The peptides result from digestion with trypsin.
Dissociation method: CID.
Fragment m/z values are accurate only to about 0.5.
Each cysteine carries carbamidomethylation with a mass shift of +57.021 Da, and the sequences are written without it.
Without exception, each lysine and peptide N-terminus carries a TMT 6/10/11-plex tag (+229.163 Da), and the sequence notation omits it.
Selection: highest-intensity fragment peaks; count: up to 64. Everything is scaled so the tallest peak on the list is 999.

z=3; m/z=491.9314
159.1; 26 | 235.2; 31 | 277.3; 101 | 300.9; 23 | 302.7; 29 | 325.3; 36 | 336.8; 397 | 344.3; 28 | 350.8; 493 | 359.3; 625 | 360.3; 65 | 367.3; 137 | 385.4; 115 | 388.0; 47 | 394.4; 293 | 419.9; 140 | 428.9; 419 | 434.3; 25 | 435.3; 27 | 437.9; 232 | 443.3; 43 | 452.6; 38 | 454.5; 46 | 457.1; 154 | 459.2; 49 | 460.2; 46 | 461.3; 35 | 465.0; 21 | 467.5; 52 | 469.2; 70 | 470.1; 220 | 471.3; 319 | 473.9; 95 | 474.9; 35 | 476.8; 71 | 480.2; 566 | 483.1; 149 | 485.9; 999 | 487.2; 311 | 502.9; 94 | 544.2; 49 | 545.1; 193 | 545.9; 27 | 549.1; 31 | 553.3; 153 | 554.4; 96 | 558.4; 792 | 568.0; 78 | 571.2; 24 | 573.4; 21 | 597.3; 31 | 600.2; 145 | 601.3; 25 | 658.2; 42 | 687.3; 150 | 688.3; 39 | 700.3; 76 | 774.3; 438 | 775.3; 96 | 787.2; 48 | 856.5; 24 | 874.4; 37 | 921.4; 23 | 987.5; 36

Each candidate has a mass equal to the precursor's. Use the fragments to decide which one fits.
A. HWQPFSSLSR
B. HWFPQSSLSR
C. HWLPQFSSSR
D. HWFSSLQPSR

The answer is D. Matched b and y ions: 7 for A, 11 for B, 6 for C and 22 for D.

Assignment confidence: 99%
What each peak is:
359.3	y3
487.2	y4
600.2	y5
300.9	y5^2
687.3	y6
344.3	y6^2
774.3	y7
921.4	y8
367.3	b1
553.3	b2
277.3	b2^2
700.3	b3
350.8	b3^2
787.2	b4
394.4	b4^2
874.4	b5
437.9	b5^2
987.5	b6
558.4	b7^2
469.2	y4-H2O
470.1	y4-NH3
545.1	y9-H2O^2
428.9	b5-H2O^2
485.9	precursor-H2O^3
159.1	imm W
360.3	y3+i
601.3	y5+i
688.3	y6+i
775.3	y7+i